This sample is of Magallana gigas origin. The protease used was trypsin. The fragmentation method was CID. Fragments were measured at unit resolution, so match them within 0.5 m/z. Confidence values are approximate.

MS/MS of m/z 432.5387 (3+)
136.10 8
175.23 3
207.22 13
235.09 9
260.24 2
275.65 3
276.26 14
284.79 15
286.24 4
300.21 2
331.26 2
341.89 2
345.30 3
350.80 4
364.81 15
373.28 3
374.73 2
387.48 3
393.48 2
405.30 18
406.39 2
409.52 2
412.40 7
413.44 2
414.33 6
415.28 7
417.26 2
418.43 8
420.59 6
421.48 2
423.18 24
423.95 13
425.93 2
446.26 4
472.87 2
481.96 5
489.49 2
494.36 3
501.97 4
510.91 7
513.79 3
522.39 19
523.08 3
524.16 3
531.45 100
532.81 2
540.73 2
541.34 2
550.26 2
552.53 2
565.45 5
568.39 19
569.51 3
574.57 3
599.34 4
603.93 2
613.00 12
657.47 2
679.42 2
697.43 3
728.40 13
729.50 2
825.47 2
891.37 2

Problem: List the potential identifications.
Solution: AYVHGAEYETR - 99%

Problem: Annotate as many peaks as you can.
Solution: 175.23 -> y1, 276.26 -> y2, 405.30 -> y3, 568.39 -> y4, 284.79 -> y4^2, 697.43 -> y5, 825.47 -> y7, 481.96 -> y8^2, 531.45 -> y9^2, 613.00 -> y10^2, 235.09 -> b2, 599.34 -> b6, 728.40 -> b7, 364.81 -> b7^2, 891.37 -> b8, 446.26 -> b8^2, 510.91 -> b9^2, 679.42 -> y5-H2O, 522.39 -> y9-H2O^2, 207.22 -> a2, 136.10 -> immonium Y, 406.39 -> y3+i, 569.51 -> y4+i, 729.50 -> b7+i

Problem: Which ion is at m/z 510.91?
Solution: The peak at m/z 510.91 belongs to b9^2, i.e. the first 9 residues (AYVHGAEYE), charge 2+.